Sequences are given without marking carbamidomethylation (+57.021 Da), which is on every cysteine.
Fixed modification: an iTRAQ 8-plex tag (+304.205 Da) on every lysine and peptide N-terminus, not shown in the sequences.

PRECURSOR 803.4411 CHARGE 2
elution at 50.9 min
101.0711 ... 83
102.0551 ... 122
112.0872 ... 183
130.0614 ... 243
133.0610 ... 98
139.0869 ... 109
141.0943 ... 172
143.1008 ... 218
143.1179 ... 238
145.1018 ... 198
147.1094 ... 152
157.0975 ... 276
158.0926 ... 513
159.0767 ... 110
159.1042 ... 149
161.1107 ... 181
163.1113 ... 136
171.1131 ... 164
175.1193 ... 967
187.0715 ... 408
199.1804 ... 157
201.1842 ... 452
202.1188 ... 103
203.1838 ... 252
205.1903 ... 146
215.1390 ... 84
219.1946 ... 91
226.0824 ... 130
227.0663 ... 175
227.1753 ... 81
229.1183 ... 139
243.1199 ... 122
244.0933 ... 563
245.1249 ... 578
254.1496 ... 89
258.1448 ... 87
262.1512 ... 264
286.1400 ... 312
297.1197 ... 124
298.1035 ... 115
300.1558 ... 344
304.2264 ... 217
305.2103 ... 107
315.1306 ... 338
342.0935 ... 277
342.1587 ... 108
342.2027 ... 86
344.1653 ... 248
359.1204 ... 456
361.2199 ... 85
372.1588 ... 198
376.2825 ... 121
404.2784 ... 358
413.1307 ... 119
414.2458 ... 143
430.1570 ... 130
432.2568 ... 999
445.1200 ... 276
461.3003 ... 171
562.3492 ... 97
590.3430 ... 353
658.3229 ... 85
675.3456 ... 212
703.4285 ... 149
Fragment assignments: {"175.1193": "y1 +R", "262.1512": "y2 +S", "361.2199": "y3 +V", "432.2568": "y4 +A", "675.3456": "y6 +QD", "404.2784": "b1 +V", "461.3003": "b2 +G", "590.3430": "b3 +E", "703.4285": "b4 +L", "158.0926": "y1-NH3", "245.1249": "y2-NH3", "414.2458": "y4-H2O", "658.3229": "y6-NH3", "376.2825": "a1", "562.3492": "a3", "258.1448": "internal-AVS", "286.1400": "internal-DAV", "300.1558": "internal-GEL", "315.1306": "internal-QDA", "342.2027": "internal-LLD", "359.1204": "internal-DQD", "430.1570": "internal-DQDA", "101.0711": "imm Q", "102.0551": "imm E", "112.0872": "imm R-NH3", "305.2103": "whole tag"}
Rank 1: VGELLDQDAVSR (99%)
Monoisotopic mass: 1604.8677 Da; Bonds covered: 9 of 11; Protein: ADP-ribosylhydrolase ARH3 (Adprs, F7FP45); Location: 255-266; Observed mass: 1604.868 Da; Order taken from the database: L5-D6, Q7-D8

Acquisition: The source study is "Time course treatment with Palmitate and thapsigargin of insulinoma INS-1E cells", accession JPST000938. The sample analysed here came from Rattus rattus. For digestion, trypsin was used. How were the spectra acquired? On LTQ Orbitrap Velos, using HCD.